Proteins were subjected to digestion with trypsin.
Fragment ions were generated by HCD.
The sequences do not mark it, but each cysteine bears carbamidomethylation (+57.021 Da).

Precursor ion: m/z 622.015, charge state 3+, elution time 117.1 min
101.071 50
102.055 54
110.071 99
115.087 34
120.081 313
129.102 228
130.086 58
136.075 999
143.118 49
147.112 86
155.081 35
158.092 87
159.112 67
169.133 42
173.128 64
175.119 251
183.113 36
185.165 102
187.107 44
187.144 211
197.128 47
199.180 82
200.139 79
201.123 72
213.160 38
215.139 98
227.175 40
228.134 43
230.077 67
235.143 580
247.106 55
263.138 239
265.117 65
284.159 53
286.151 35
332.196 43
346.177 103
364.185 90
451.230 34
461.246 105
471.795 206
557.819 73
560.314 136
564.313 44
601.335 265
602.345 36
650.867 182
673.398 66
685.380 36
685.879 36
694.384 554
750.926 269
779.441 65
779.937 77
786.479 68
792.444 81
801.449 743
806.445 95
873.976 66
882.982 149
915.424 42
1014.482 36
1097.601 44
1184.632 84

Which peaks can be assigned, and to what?
immonium Y 136.08, y16 2+ 801.45, a2 235.14, y14 2+ 694.38, y15 2+ 750.93, y12 2+ 601.34, y1 175.12, b2 263.14, internal TL-CO 187.14, y9 2+ 471.80, y13 2+ 650.87, y17 2+ 882.98, y6 560.31, y5 461.25, b3-H2O 346.18, internal IV-CO 185.17, internal TL 215.14, b3 364.19, y1-NH3 158.09, y12-NH3 1184.63, internal LI-CO 199.18, y16-H2O 2+ 792.44, y11 2+ 557.82, internal LS 201.12, y8 786.48, internal SV-CO 159.11, y7 673.40, y17-H2O 2+ 873.98, internal YT 265.12, internal LS-CO 173.13, internal YT-H2O 247.11, internal TL-H2O 197.13, y11-NH3 1097.60, internal SV 187.11, internal LI 227.18, internal IV 213.16, internal LS-H2O 183.11, y14-H2O 2+ isotope 685.88, y14-H2O 2+ 685.38, y3-NH3 286.15

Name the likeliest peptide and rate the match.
{"VYTLSVSGDRLIVGTAGR": 0.99}

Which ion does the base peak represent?
Ion immonium Y is the peak at m/z 136.075: the immonium ion of tyrosine.